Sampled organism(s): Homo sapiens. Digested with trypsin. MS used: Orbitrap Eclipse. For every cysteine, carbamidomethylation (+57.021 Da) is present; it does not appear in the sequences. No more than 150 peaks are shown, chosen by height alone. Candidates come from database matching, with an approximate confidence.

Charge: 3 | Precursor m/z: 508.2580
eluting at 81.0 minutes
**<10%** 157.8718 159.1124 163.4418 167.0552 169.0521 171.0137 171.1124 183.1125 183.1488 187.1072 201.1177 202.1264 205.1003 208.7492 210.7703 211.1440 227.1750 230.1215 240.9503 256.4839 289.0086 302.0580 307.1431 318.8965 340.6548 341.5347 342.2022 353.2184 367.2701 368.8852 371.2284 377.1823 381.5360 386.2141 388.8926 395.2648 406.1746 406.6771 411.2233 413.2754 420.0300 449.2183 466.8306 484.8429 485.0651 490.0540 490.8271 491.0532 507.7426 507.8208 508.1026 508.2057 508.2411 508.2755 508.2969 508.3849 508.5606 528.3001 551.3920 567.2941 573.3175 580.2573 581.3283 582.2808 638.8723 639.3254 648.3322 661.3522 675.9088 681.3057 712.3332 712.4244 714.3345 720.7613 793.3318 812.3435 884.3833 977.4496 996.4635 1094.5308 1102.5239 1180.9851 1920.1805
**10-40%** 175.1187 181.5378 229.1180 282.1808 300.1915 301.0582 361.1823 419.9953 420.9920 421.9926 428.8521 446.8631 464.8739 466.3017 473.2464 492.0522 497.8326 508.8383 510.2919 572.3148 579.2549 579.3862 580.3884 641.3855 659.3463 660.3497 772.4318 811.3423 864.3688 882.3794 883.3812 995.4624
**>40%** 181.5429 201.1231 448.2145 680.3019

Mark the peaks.
* 175.1187 = y1
* 361.1823 = y3
* 448.2145 = y4
* 579.2549 = y5
* 680.3019 = y6
* 340.6548 = y6^2+
* 811.3423 = y7
* 406.1746 = y7^2+
* 882.3794 = y8
* 995.4624 = y9
* 1094.5308 = y10
* 229.1180 = b2
* 342.2022 = b3
* 528.3001 = b5
* 641.3855 = b6
* 712.4244 = b7
* 793.3318 = y7-H2O
* 864.3688 = y8-H2O
* 977.4496 = y9-H2O
* 582.2808 = y11-H2O^2+
* 411.2233 = b4-H2O
* 510.2919 = b5-H2O
* 201.1231 = a2
* 159.1124 = int. SV-CO
* 187.1072 = int. SV
* 227.1750 = int. II
* 282.1808 = int. ISV-H2O
* 300.1915 = int. ISV
* 371.2284 = int. SVLA
* 413.2754 = int. IISV
* 202.1264 = a2 M+1
* 230.1215 = b2 M+1
* 406.6771 = y7^2+ M+1
* 449.2183 = y4 M+1
* 580.2573 = y5 M+1
* 681.3057 = y6 M+1
* 812.3435 = y7 M+1
* 883.3812 = y8 M+1
* 884.3833 = y8 M+2
* 996.4635 = y9 M+1

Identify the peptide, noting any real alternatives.
DIISVLAMTMSGER
Conf.: firm

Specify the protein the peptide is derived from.
26S proteasome non-ATPase regulatory subunit 2 (PSMD2, Q13200), residues 124 to 137.

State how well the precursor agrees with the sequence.
Expected m/z 508.2583; deviation -0.6 ppm.